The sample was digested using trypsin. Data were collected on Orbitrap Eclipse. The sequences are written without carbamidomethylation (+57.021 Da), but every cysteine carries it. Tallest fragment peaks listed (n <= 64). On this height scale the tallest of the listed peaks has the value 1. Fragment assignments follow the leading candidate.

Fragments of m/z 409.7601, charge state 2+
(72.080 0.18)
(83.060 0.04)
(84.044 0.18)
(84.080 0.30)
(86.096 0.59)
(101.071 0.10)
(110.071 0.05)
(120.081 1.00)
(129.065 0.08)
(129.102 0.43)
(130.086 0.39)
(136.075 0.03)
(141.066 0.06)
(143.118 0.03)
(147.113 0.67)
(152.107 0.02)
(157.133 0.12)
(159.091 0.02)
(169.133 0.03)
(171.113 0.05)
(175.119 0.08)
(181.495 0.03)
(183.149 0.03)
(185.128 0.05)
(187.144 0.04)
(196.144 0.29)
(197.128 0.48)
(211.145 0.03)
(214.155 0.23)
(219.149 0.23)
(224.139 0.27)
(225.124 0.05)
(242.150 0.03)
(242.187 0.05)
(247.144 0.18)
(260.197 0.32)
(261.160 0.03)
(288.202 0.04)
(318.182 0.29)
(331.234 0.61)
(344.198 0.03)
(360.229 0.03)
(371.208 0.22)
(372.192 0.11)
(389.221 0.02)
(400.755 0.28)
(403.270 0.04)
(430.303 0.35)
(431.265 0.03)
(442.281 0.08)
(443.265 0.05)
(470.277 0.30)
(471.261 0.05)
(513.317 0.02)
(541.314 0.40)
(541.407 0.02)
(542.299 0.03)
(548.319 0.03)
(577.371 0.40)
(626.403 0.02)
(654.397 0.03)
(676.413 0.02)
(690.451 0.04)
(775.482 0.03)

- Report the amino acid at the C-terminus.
  Lysine [K].

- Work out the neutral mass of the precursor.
  Computed: 817.506 Da. Method: (m/z − 1.00728) × 2.

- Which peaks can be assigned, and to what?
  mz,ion
147.11,y1
260.20,y2
331.23,y3
430.30,y4
577.37,y5
690.45,y6
242.15,b2
389.22,b3
129.10,y1-18
130.09,y1-17
242.19,y2-18
224.14,b2-18
225.12,b2-17
371.21,b3-18
372.19,b3-17
470.28,b4-18
471.26,b4-17
541.31,b5-18
542.30,b5-17
654.40,b6-18
101.07,a1
214.16,a2
400.76,precursor-18^2
143.12,int. VA-28
157.13,int. AL-28
171.11,int. VA
185.13,int. AL
219.15,int. FV-28
247.14,int. FV
261.16,int. LF
318.18,int. FVA
360.23,int. LFV
431.27,int. LFVA
72.08,imm V
84.04,imm Q-17
84.08,imm K-17
86.10,imm L/I
120.08,imm F

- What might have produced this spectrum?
  QLFVALK
How sure: 0.99
Next best: none found

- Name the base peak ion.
  m/z 120.081: imm F, the immonium ion of phenylalanine.

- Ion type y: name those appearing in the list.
  y1, y2, y3, y4, y5 and y6.

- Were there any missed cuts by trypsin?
  Zero missed sites.

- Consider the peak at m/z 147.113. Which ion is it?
  m/z 147.113 is assigned as y1, that is, the last residue (K), charge 1+.